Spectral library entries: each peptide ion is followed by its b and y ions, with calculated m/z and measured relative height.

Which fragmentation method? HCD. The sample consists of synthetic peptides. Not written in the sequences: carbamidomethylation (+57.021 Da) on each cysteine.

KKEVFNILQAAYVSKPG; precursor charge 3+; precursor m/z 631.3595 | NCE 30
(129.1022, 836) "b2^2"
(173.0921, 1000) "y2"
(257.1972, 77) "b2"
(301.1870, 280) "y3"
(325.6790, 96) "y6^2"
(373.7134, 124) "b6^2"
(386.2398, 56) "b3"
(388.2191, 530) "y4"
(430.2554, 582) "b7^2"
(460.7455, 31) "y9^2"
(485.3082, 154) "b4"
(486.7975, 204) "b8^2"
(487.2875, 653) "y5"
(550.8268, 265) "b9^2"
(586.3453, 254) "b10^2"
(621.8639, 205) "b11^2"
(630.8510, 104) "y12^2"
(632.3766, 140) "b5"
(650.3508, 686) "y6"
(703.3956, 100) "b12^2"
(704.3852, 22) "y13^2"
(721.3879, 463) "y7"
(746.4196, 315) "b6"
(752.9297, 46) "b13^2"
(792.4250, 541) "y8"
(796.4457, 24) "b14^2"
(859.5036, 710) "b7"
(860.4932, 279) "b15^2"
(920.4836, 365) "y9"
(972.5877, 280) "b8"
(1033.5676, 80) "y10"
(1100.6462, 65) "b9"
(1171.6833, 46) "b10"
(1242.7205, 62) "b11"
(1405.7838, 26) "b12"
(1504.8522, 15) "b13"

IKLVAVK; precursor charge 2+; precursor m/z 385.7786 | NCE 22
(147.1128, 86) "y1"
(242.1863, 183) "b2"
(246.1812, 54) "y2"
(312.7258, 1) "b6^2"
(317.2183, 84) "y3"
(329.2365, 247) "y6^2"
(355.2704, 68) "b3"
(416.2867, 127) "y4"
(454.3388, 12) "b4"
(525.3759, 26) "b5"
(529.3708, 1000) "y5"
(624.4443, 57) "b6"
(657.4658, 264) "y6"

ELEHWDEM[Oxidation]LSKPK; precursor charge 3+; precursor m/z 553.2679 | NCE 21
(147.1128, 308) "y1"
(230.1499, 75) "y4^2"
(243.1339, 325) "b2"
(244.1656, 428) "y2"
(286.6920, 195) "y5^2"
(360.2097, 621) "y6^2"
(372.2605, 151) "y3"
(424.7310, 608) "y7^2"
(459.2926, 1000) "y4"
(470.1958, 121) "b7^2"
(482.2444, 245) "y8^2"
(543.7135, 692) "b8^2"
(572.3766, 872) "y5"
(575.2841, 377) "y9^2"
(643.8135, 404) "y10^2"
(708.3348, 801) "y11^2"
(719.4120, 133) "y6"
(756.3454, 190) "b12^2"
(764.8768, 118) "y12^2"
(810.3417, 290) "b6"
(939.3843, 307) "b7"
(1086.4197, 216) "b8"

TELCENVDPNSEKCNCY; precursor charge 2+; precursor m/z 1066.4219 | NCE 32
(231.0975, 576) "b2"
(342.1118, 278) "y2"
(344.1816, 243) "b3"
(504.2122, 78) "b4"
(616.1854, 77) "y4"
(633.2549, 108) "b5"
(744.2803, 332) "y5"
(747.2978, 100) "b6"
(846.3662, 124) "b7"
(873.3229, 73) "y6"
(960.3550, 217) "y7"
(961.3931, 224) "b8"
(1171.4507, 1000) "y9"
(1172.4888, 473) "b10"
(1286.4777, 361) "y10"

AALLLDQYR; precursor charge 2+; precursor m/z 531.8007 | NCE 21
(143.0815, 104) "b2"
(175.1190, 42) "y1"
(256.1656, 612) "b3"
(338.1823, 64) "y2"
(347.6796, 12) "y5^2"
(369.2496, 415) "b4"
(404.2216, 68) "y6^2"
(460.7636, 509) "y7^2"
(466.2408, 87) "y3"
(482.3337, 161) "b5"
(496.2822, 38) "y8^2"
(581.2678, 582) "y4"
(597.3607, 21) "b6"
(694.3519, 1000) "y5"
(725.4192, 21) "b7"
(807.4359, 532) "y6"
(888.4825, 15) "b8"
(920.5200, 146) "y7"
(991.5571, 8) "y8"

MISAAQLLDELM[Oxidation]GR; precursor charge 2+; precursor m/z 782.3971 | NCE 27
(175.1190, 29) "y1"
(232.1404, 169) "y2"
(245.1318, 425) "b2"
(332.1638, 210) "b3"
(379.1758, 168) "y3"
(403.2010, 124) "b4"
(474.2381, 221) "b5"
(492.2599, 163) "y4"
(545.7817, 59) "y9^2"
(581.3002, 66) "y10^2"
(602.2966, 266) "b6"
(616.8188, 10) "y11^2"
(621.3025, 244) "y5"
(660.3348, 162) "y12^2"
(715.3807, 266) "b7"
(716.8768, 37) "y13^2"
(736.3294, 765) "y6"
(828.4648, 60) "b8"
(849.4135, 1000) "y7"
(943.4918, 31) "b9"
(962.4976, 693) "y8"
(1072.5343, 83) "b10"
(1090.5562, 591) "y9"
(1161.5933, 412) "y10"
(1185.6184, 16) "b11"
(1232.6304, 180) "y11"
(1319.6624, 594) "y12"
(1332.6538, 17) "b12"
(1432.7465, 18) "y13"

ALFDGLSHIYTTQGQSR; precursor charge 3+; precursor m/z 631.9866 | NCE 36
(175.1190, 96) "y1"
(185.1284, 284) "b2"
(262.1510, 63) "y2"
(390.2096, 21) "y3"
(447.2310, 206) "y4"
(575.2896, 116) "y5"
(595.7993, 133) "y10^2"
(676.3373, 207) "y6"
(724.3644, 143) "b13^2"
(724.3680, 143) "y13^2"
(777.3849, 345) "y7"
(781.8815, 131) "y14^2"
(855.4157, 198) "y15^2"
(940.4483, 1000) "y8"
(1053.5323, 512) "y9"
(1190.5913, 129) "y10"
(1277.6233, 135) "y11"

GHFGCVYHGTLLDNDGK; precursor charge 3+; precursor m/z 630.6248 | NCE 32
(147.1128, 84) "y1"
(195.0876, 1000) "b2"
(204.1343, 373) "y2"
(319.1612, 95) "y3"
(329.6419, 8) "b6^2"
(342.1561, 175) "b3"
(399.1775, 23) "b4"
(433.2041, 159) "y4"
(479.7031, 48) "b8^2"
(508.2138, 44) "b9^2"
(535.2673, 127) "y10^2"
(548.2311, 120) "y5"
(558.7376, 84) "b10^2"
(559.2082, 65) "b5"
(615.2797, 40) "b11^2"
(616.7990, 33) "y11^2"
(658.2766, 110) "b6"
(661.3151, 133) "y6"
(666.3331, 14) "y12^2"
(671.8217, 24) "b12^2"
(729.3351, 54) "b13^2"
(746.3484, 36) "y13^2"
(774.3992, 78) "y7"
(774.8592, 154) "y14^2"
(821.3399, 159) "b7"
(843.8701, 17) "b15^2"
(848.3934, 306) "y15^2"
(875.4469, 67) "y8"
(932.4683, 291) "y9"
(958.3988, 10) "b8"
(1069.5272, 148) "y10"
(1232.5906, 63) "y11"
(1331.6591, 8) "y12"

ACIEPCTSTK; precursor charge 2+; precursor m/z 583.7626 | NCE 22
(147.1128, 20) "y1"
(232.0750, 889) "b2"
(248.1605, 12) "y2"
(335.1925, 28) "y3"
(345.1591, 379) "b3"
(347.1654, 13) "y6^2"
(436.2402, 20) "y4"
(468.2288, 45) "y8^2"
(474.2017, 452) "b4"
(548.2441, 200) "y9^2"
(596.2708, 16) "y5"
(693.3236, 1000) "y6"
(731.2851, 12) "b6"
(822.3662, 669) "y7"
(832.3328, 21) "b7"
(919.3648, 5) "b8"
(935.4503, 938) "y8"
(1020.4125, 11) "b9"

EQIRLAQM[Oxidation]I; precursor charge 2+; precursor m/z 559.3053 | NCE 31
(132.1019, 102) "y1"
(258.1085, 188) "b2"
(279.1373, 486) "y2"
(420.2403, 158) "b7^2"
(493.7580, 100) "b8^2"
(527.2936, 710) "b4"
(640.3777, 116) "b5"
(711.4148, 444) "b6"
(747.4182, 174) "y6"
(839.4734, 1000) "b7"
(860.5023, 299) "y7"
(986.5088, 182) "b8"

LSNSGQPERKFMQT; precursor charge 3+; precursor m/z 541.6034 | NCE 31
(120.0655, 81) "y1"
(201.1234, 236) "b2"
(248.1241, 66) "y2"
(315.1663, 14) "b3"
(379.1646, 31) "y3"
(402.1983, 10) "b4"
(518.7659, 100) "y8^2"
(526.2330, 12) "y4"
(582.7952, 25) "y9^2"
(611.3058, 166) "y10^2"
(622.8228, 14) "b11^2"
(654.3279, 16) "y5"
(654.8219, 278) "y11^2"
(711.8433, 700) "y12^2"
(752.3723, 25) "b13^2"
(755.3594, 1000) "y13^2"
(810.4291, 27) "y6"
(1036.5244, 184) "y8"
(1221.6045, 12) "y10"